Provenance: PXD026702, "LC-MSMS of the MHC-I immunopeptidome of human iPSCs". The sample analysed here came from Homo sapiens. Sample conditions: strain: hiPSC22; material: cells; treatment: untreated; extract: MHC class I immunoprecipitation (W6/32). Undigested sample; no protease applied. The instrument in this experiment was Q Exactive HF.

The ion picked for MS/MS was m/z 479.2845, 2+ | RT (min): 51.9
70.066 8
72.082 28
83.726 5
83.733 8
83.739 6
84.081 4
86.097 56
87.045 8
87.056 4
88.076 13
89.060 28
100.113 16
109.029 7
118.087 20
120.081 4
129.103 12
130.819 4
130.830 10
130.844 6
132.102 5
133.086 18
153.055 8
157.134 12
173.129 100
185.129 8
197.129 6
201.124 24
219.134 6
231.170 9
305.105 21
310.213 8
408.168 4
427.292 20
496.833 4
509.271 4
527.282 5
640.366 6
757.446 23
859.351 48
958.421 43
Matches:
1) SLDSKPVLV - probable, 95%
Calculated monoisotopic mass: 956.5542 Da
Error: +0.2 ppm
Bond coverage: 4 of 8
Protein: Sal-like protein 4 (SALL4, Q9UJQ4)
Residues: 471-479
Order not fixed by the main ion series: S1-L2, D3-K5, P6-V7
Annotation: 173.129 = a2; 86.097 = immonium L/I; 72.082 = immonium V; 201.124 = b2; 757.446 = y7; 427.292 = y4; 118.087 = y1; 231.170 = y2; 70.066 = immonium P; 310.213 = internal PVL; 197.129 = internal PV; 84.081 = immonium K-NH3